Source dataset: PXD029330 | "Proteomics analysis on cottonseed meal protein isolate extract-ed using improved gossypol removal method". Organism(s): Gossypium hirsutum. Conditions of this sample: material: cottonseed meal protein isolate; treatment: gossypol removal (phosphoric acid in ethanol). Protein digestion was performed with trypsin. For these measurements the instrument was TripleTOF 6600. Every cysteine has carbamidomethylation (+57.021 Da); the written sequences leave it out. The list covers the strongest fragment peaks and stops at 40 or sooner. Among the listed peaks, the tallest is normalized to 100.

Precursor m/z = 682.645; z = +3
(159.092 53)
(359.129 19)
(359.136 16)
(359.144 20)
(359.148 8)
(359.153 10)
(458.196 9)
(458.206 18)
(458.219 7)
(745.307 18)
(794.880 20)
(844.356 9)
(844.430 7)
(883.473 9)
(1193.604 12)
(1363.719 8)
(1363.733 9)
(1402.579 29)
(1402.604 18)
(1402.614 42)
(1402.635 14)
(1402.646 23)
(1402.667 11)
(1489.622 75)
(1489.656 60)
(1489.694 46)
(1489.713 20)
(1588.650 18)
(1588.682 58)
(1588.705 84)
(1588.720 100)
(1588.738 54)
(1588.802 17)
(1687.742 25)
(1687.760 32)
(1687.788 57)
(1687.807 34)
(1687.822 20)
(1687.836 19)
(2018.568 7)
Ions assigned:
1402.614: y11
1489.656: y12
1588.720: y13
1687.788: y14
359.136: b3
458.206: b4
159.092: immonium W
Best candidate: DGWVVSPSENYNHWAER 0.90
Mods: none | Molecular formula: C91H124N26O29 | Calculated monoisotopic mass: 2044.9028 Da | Cleavages seen: 4 of 16 | Measured neutral mass: 2044.913 Da